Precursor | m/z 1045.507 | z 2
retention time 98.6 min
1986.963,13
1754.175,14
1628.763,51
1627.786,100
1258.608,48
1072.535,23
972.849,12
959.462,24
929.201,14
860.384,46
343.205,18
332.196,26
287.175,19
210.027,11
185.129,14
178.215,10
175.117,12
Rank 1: ALFMPNGTWIVGEMAEAPR - tentative; else AIFMPNGTWIVGEMAEAPR - doubtful
Precursor neutral mass: 2088.999 Da
Peak assignments for the leading candidate: 175.117 = y1 +R, 343.205 = y3 +AP, 860.384 = y8, 959.462 = y9 +V, 1072.535 = y10 +I, 1258.608 = y11 +W, 1627.786 = y15, 185.129 = b2 +AL, 332.196 = b3 +F

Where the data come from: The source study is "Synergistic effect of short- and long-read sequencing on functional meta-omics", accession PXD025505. Sample details: organism: human gut metagenome; material: feces; clinical group: healthy; extract: protein fraction from sequential DNA/RNA/protein extraction, in-gel tryptic digest. Digestion protease: trypsin. MS used: Q Exactive HF.